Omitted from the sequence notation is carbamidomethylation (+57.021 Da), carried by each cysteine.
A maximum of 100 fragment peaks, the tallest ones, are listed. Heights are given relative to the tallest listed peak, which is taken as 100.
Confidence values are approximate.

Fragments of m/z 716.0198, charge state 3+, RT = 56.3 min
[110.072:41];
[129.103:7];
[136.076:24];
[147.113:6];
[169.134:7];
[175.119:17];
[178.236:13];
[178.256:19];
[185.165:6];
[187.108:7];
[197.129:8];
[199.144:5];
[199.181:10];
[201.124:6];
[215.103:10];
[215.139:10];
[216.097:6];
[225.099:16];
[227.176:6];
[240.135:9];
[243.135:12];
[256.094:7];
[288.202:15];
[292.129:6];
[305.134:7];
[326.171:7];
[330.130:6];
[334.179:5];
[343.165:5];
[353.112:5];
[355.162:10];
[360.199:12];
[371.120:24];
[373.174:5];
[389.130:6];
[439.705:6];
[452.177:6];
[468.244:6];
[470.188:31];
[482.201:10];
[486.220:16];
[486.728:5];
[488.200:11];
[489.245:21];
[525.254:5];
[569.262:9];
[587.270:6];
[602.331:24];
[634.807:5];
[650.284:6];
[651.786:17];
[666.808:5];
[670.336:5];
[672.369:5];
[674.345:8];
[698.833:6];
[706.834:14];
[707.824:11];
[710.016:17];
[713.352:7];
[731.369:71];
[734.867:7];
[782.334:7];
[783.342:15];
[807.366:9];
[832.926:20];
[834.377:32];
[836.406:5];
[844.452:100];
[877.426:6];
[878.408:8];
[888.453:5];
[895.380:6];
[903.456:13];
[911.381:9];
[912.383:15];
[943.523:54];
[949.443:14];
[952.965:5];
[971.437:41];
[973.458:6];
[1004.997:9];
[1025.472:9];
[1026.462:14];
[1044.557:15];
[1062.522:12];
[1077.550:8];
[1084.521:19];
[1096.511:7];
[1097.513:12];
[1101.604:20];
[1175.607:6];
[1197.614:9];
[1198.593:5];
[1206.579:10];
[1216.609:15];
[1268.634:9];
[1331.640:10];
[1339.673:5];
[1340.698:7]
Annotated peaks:
  110.072 Imm-H
  175.119 y1
  225.099 b2
  288.202 y2
  326.171 int(EPV)
  355.162 int(QEP)
  439.705 b8++
  468.244 int(PVEAA)
  482.201 b4
  486.220 y7++
  670.336 y11++
  674.345 y5
  710.016 precursor-H2O+++
  734.867 y12++
  807.366 b7
  832.926 y14++
  834.377 y6
  878.408 b8
  888.453 y15-H2O++
  949.443 b9
  952.965 y16-NH3++
  971.437 y7
  1004.997 y17++
  1062.522 b10
  1084.521 y8
  1175.607 b11
  1197.614 y9
  1268.634 y10
  1339.673 y11
Ranked matches:
1) HSQEPVEAALLHCQEELR (prob. 99%)
PTMs: only the fixed ones
Calculated monoisotopic mass: 2145.0273 Da
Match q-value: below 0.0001
Precursor neutral mass: 2145.038 Da
Further peaks fit a co-eluting peptide: VDDGTVIEIEQGR [z=2] - b2 215.103, b3 330.130, y3 360.199, b5 488.200, y4 489.245, b6 587.270, y6 731.369, y7 844.452, y8 943.523, y12 1331.640

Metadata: Sample species: Moorella thermoacetica ATCC 39073. Proteins extracted with 1% SDS and 8 M urea, sonicated, trypsin digested, C18 spin column cleanup; EASY-nano-LC 1200 coupled to Orbitrap Fusion Lumos, DDA, label-free. Conditions of this sample: strain: ATCC 39073. Cleaved with trypsin. MS instrument: Orbitrap Fusion Lumos | fragmentation: HCD.